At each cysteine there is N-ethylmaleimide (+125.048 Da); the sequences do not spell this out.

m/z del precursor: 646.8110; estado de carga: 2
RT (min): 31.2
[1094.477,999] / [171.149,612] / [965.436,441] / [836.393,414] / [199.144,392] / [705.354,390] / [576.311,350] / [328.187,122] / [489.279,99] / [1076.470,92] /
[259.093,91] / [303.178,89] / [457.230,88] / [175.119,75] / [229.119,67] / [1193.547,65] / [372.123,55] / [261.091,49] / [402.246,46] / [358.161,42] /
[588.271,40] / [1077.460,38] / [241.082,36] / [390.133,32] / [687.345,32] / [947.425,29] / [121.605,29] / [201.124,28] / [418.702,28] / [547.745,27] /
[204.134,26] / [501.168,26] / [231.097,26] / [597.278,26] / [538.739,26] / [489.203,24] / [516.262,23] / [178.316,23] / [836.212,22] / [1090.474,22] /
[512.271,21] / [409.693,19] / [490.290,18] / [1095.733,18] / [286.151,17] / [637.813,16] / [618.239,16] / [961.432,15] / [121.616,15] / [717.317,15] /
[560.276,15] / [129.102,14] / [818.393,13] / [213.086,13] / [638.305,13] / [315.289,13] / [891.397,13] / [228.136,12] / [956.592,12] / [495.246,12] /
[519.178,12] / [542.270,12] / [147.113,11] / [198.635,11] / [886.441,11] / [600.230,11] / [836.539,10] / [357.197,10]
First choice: VVEEMESSVQR [99%]
Modifications: none | Chemical formula: C52H89N15O21S | Monoisotopic mass: 1291.6078 Da | Precursor mass error: -0.3 ppm | Cleavages seen: 10 of 10 | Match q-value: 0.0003 | Precursor neutral mass: 1291.607 Da | Stretches of unproven order: none
Fragment annotation:
| m/z | ion |
|---|---|
| 175.12 | y1 |
| 303.18 | y2 |
| 402.25 | y3 |
| 489.28 | y4 |
| 576.31 | y5 |
| 705.35 | y6 |
| 836.39 | y7 |
| 418.70 | y7 2+ |
| 965.44 | y8 |
| 1094.48 | y9 |
| 547.75 | y9 2+ |
| 1193.55 | y10 |
| 597.28 | y10 2+ |
| 199.14 | b2 |
| 328.19 | b3 |
| 457.23 | b4 |
| 588.27 | b5 |
| 717.32 | b6 |
| 286.15 | y2-NH3 |
| 687.35 | y6-H2O |
| 409.69 | y7-H2O 2+ |
| 947.43 | y8-H2O |
| 1076.47 | y9-H2O |
| 1077.46 | y9-NH3 |
| 538.74 | y9-H2O 2+ |
| 171.15 | a2 |
| 560.28 | a5 |
| 637.81 | p-H2O 2+ |
| 638.31 | p-NH3 2+ |
| 201.12 | internal VE-CO |
| 228.14 | internal VQ |
| 229.12 | internal VE |
| 231.10 | internal EE-CO |
| 241.08 | internal EE-H2O |
| 259.09 | internal EE |
| 261.09 | internal EM |
| 358.16 | internal VEE |
| 372.12 | internal EEM-H2O |
| 390.13 | internal EEM |
| 489.20 | internal VEEM |
| 519.18 | internal EEME |

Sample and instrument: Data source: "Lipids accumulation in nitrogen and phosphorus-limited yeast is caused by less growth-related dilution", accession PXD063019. The study's record names Yarrowia lipolytica and Rhodotorula toruloides. Sample conditions: strain: IFO0880; material: cells; method: label-free data-dependent acquisition, Orbitrap Fusion Lumos. The proteins were cleaved with trypsin. For these spectra the fragmentation method was HCD.